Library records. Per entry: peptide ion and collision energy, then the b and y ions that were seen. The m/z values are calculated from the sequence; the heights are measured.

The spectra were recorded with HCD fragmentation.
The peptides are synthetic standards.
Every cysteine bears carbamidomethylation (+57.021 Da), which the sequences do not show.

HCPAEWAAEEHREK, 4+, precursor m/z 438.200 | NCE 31
147.113	58	y1
198.078	8	b3²⁺
233.597	47	b4²⁺
285.161	37	y4²⁺
298.097	908	b2
349.683	71	y5²⁺
395.150	171	b3
414.204	142	y6²⁺
432.257	79	y3
449.723	567	y7²⁺
466.187	436	b4
485.241	999	y8²⁺
569.315	231	y4
578.281	385	y9²⁺
595.229	446	b5
642.802	92	y10²⁺
698.358	178	y5
781.309	41	b6
827.401	171	y6
898.438	217	y7
969.475	118	y8

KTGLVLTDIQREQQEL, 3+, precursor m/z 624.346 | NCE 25
132.102	394	y1
261.145	90	y2
306.708	27	b6²⁺
357.231	29	b7²⁺
389.203	46	y3
400.255	29	b4
414.745	77	b8²⁺
471.287	36	b9²⁺
499.324	129	b5
612.408	132	b6
613.367	142	b11²⁺
646.304	32	y5
677.888	181	b12²⁺
741.917	606	b13²⁺
802.405	78	y6
805.947	928	b14²⁺
828.483	309	b8
870.468	999	b15²⁺
930.464	100	y7
941.567	52	b9

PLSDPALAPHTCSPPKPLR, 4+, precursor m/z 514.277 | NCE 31
175.119	81	y1
193.132	21	y3²⁺
204.139	8	y5³⁺
211.144	267	b2
288.203	18	y2
298.176	50	b3
305.705	11	y5²⁺
354.232	105	y6²⁺
385.256	243	y3
397.748	14	y7²⁺
398.213	99	y10³⁺
413.203	291	b4
430.564	413	y11³⁺
454.243	60	y12³⁺
477.763	21	y8²⁺
491.938	40	y13³⁺
500.267	23	b10²⁺
513.351	34	y4
515.617	31	y14³⁺
528.287	124	y9²⁺
547.968	999	y15³⁺
581.293	276	b6
586.310	86	y16³⁺
596.816	257	y10²⁺
610.404	107	y5
615.321	97	y17³⁺
630.806	15	b12²⁺
645.343	838	y11²⁺
653.016	51	y18³⁺
674.322	54	b13²⁺
680.861	300	y12²⁺
694.377	151	b7
707.456	78	y6
737.403	230	y13²⁺
765.414	41	b8
772.922	148	y14²⁺
794.488	34	y7
821.448	251	y15²⁺
878.962	32	y16²⁺
922.478	38	y17²⁺
954.519	31	y8
1055.567	67	y9
1192.625	12	y10
1289.678	22	y11

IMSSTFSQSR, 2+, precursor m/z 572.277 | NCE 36
175.119	346	y1
245.132	144	b2
262.151	31	y2
332.164	29	b3
390.210	34	y3
477.242	162	y4
624.310	190	y5
725.358	145	y6
812.390	193	y7
882.403	41	b8
899.422	999	y8
1030.462	193	y9

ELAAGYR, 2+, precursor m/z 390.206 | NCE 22
175.119	57	y1
233.624	46	y4²⁺
243.134	153	b2
269.143	246	y5²⁺
314.171	41	b3
325.685	19	y6²⁺
338.182	88	y2
385.208	6	b4
395.204	999	y3
466.241	742	y4
537.278	983	y5
650.362	25	y6

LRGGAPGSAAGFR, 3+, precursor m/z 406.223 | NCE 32
175.119	206	y1
225.627	17	y4²⁺
228.140	5	b5²⁺
261.145	4	y5²⁺
270.192	46	b2
276.666	94	b6²⁺
322.187	68	y2
327.214	4	b3
348.693	48	b8²⁺
379.209	647	y3
381.698	26	y8²⁺
384.235	67	b4
450.246	968	y4
455.272	999	b5
521.283	345	y5
608.315	193	y6
609.347	379	b7
665.337	303	y7
696.379	185	b8
762.389	12	y8
767.416	75	b9

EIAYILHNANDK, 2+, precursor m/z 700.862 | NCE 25
147.113	120	y1
243.134	323	b2
262.140	126	y2
314.171	423	b3
349.664	10	y6²⁺
376.183	91	y3
406.206	32	y7²⁺
447.220	90	y4
462.749	85	y8²⁺
477.234	388	b4
544.280	398	y9²⁺
561.263	333	y5
579.799	999	y10²⁺
590.318	230	b5
627.809	8	b11²⁺
636.341	166	y11²⁺
698.322	801	y6
703.403	71	b6
811.406	930	y7
840.461	117	b7
924.490	634	y8
954.504	44	b8
1025.542	63	b9
1087.553	390	y9
1139.584	60	b10
1158.590	497	y10
1254.611	119	b11

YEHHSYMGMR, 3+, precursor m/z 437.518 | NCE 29
175.119	394	y1
247.614	21	y4²⁺
284.119	38	b4²⁺
293.113	117	b2
306.159	33	y2
327.635	111	b5²⁺
363.181	873	y3
409.167	77	b6²⁺
430.172	139	b3
441.191	532	y7²⁺
494.221	999	y4
509.721	381	y8²⁺
567.231	89	b4
574.242	132	y9²⁺
654.263	140	b5
657.285	388	y5
744.317	883	y6
881.376	561	y7

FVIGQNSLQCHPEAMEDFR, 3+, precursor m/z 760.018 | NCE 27
175.119	73	y1
247.144	526	b2
322.187	435	y2
360.228	54	b3
417.250	37	b4
566.248	61	y9²⁺
566.257	61	y4
646.263	79	y10²⁺
710.293	47	y11²⁺
766.835	124	y12²⁺
810.351	234	y13²⁺
867.372	375	y14²⁺
959.912	999	y16²⁺
994.430	191	y8
1016.454	589	y17²⁺

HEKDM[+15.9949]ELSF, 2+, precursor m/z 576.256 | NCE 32
166.086	635	y1
253.118	999	y2
267.109	333	b2
329.137	42	b5²⁺
393.658	438	b6²⁺
395.204	172	b3
450.200	700	b7²⁺
493.716	419	b8²⁺
510.231	118	b4
657.266	89	b5
786.309	393	b6
885.402	109	y7
899.393	373	b7
986.425	124	b8
1014.445	107	y8

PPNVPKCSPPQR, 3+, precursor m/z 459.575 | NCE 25
175.119	54	y1
195.113	30	b2
249.145	318	y4²⁺
292.661	15	y5²⁺
303.178	14	y2
309.156	31	b3
317.190	41	b6²⁺
372.677	183	y6²⁺
397.205	282	b7²⁺
400.230	243	y3
408.224	347	b4
436.724	20	y7²⁺
440.721	272	b8²⁺
485.250	192	y8²⁺
489.247	44	b9²⁺
497.283	829	y4
505.277	78	b5
534.785	43	y9²⁺
584.315	553	y5
591.806	143	y10²⁺
601.803	24	b11²⁺
633.372	293	b6
640.332	999	y11²⁺
744.346	273	y6
793.403	15	b7
872.441	19	y7
880.435	55	b8
969.493	124	y8

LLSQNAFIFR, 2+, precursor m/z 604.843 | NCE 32
175.119	78	y1
227.175	229	b2
314.207	32	b3
322.187	124	y2
435.271	118	y3
442.266	4	b4
448.243	11	y7²⁺
491.759	10	y8²⁺
556.309	7	b5
582.340	221	y4
627.346	5	b6
653.377	193	y5
767.420	417	y6
774.414	4	b7
895.478	154	y7
982.510	999	y8
1095.595	79	y9

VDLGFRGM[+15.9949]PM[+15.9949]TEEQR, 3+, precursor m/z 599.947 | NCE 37
175.119	439	y1
215.103	999	b2
303.178	959	y2
432.220	401	y3
453.703	211	y7²⁺
561.263	428	y4
662.310	844	y5
707.316	45	y11²⁺
735.827	459	y12²⁺
792.369	391	y13²⁺
809.346	256	y6
849.882	311	y14²⁺
892.435	267	b8
906.399	259	y7

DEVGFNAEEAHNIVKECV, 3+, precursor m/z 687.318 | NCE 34
118.086	21	y1
245.077	999	b2
268.131	7	y4²⁺
278.117	230	y2
344.145	61	b3
401.167	53	b4
407.159	49	y3
499.758	41	y8²⁺
535.254	240	y4
599.798	20	y10²⁺
634.323	85	y5
664.319	44	y11²⁺
699.838	61	y12²⁺
747.407	33	y6
756.859	77	y13²⁺
830.393	32	y14²⁺
858.904	105	y15²⁺
861.450	44	y7
908.438	24	y16²⁺
998.509	39	y8
1069.546	30	y9
1198.589	18	y10
1327.631	12	y11
1398.668	8	y12